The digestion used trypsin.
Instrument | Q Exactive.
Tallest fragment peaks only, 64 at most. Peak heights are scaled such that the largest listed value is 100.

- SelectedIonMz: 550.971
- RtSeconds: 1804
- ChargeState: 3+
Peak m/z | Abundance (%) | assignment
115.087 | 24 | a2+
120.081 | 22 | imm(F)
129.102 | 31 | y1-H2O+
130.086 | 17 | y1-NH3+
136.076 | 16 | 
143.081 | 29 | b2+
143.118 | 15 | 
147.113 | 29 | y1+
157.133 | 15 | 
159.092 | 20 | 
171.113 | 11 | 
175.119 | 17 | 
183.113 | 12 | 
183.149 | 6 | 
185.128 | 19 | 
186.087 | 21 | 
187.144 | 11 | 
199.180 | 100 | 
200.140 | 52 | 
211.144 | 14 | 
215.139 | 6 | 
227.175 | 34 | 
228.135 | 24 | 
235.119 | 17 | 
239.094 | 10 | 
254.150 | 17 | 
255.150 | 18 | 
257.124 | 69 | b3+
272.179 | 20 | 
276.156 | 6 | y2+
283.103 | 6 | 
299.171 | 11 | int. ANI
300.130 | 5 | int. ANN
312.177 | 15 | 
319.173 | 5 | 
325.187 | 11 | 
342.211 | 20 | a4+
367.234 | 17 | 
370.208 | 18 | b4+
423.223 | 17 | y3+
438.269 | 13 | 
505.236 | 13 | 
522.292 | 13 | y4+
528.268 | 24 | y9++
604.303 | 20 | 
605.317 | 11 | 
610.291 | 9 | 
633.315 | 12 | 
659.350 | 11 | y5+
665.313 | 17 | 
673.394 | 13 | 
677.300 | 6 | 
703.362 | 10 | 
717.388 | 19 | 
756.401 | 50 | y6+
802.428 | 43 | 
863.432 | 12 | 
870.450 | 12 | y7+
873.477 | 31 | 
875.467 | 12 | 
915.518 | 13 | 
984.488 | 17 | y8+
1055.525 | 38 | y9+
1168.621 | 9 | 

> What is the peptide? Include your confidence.
AANILIANNPHVFEK
Conf.: 0.99

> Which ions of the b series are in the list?
b2, b3 and b4.